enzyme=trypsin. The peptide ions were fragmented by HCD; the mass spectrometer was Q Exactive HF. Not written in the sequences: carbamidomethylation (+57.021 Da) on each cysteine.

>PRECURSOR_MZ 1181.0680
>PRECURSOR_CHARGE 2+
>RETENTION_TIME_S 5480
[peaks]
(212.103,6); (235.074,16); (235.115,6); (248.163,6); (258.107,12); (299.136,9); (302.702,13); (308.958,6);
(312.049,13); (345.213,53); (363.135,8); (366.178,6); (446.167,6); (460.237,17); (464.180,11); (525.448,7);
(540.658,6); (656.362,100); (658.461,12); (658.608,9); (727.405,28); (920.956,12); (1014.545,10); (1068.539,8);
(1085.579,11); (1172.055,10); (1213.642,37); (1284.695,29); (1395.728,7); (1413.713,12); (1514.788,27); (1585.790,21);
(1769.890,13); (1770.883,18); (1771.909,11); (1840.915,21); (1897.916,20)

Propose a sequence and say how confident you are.
SM(+15.99)QTGPGTATEAGAASSLAPVDPTK - 99%

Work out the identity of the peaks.
656.362 y6, 345.213 y3, 1213.642 y13, 1284.695 y14, 727.405 y7, 1514.788 y16, 1840.915 y20, 1585.790 y17, 1897.916 y21, 460.237 y4, 235.074 b2, 1413.713 y15, 920.956 y20++, 258.107 internal EAG, 1085.579 y11, 464.180 b4, 1014.545 y10, 1172.055 prec-H2O++, 299.136 b3-CH4SO, 363.135 b3, 1068.539 y11-NH3, 1395.728 y15-H2O, 446.167 b4-H2O, 248.163 y2, 212.103 internal GPG